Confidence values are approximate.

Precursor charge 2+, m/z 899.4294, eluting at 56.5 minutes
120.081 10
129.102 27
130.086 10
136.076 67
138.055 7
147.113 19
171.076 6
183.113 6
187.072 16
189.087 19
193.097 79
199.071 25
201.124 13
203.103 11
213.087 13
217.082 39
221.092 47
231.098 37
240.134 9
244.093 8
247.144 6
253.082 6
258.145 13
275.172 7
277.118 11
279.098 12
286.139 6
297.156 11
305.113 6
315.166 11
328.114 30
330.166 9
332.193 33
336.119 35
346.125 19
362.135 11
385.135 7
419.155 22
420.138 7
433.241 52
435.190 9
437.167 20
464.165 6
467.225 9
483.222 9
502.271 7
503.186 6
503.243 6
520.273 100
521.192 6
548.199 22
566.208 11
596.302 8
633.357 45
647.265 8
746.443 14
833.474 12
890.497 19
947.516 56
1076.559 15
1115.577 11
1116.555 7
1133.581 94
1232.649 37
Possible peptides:
1) GYDTEVGEGGSLLSTGQK - very strong, 99%
Formula: C75H120N20O31
Theoretical neutral mass: 1796.8428 Da
Precursor mass error: +0.8 ppm
Intensity explained: 88%
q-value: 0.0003
Source protein: ABC transporter, ATP-binding/permease protein (TDE_2781, Q73IZ6)
Position in protein: 486-503
Taxon: Treponema denticola
Measured neutral mass: 1796.844 Da
Annotation:
129.102,y1-H2O
130.086,y1-NH3
136.076,Imm-Y
147.113,y1
171.076,internal ST-H2O
183.113,internal SL-H2O
187.072,internal GE
189.087,internal ST
193.097,a2
199.071,internal DT-H2O
201.124,internal SL
203.103,internal TE-CO
213.087,internal TE-H2O
217.082,internal DT
221.092,b2
231.098,internal TE
244.093,internal GEG
258.145,y2-NH3
275.172,y2
279.098,internal YD
286.139,internal EVG
315.166,y3-NH3
328.114,internal DTE-H2O
330.166,internal TEV
332.193,y3
336.119,b3
346.125,internal DTE
419.155,b4-H2O
433.241,y4
437.167,b4
503.243,y5-NH3
520.273,y5
548.199,b5-H2O
566.208,b5
633.357,y6
647.265,b6-H2O
746.443,y7
833.474,y8
890.497,y9
947.516,y10
1076.559,y11
1115.577,y12-H2O
1116.555,y12-NH3
1133.581,y12
1232.649,y13

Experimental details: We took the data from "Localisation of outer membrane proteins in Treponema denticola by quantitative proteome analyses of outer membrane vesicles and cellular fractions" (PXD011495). The sample material stems from Treponema denticola ATCC 35405. Recorded for this sample: strain: ATCC 35405. The sample was digested using trypsin. The peptide ions were fragmented by HCD; the mass spectrometer was Q Exactive.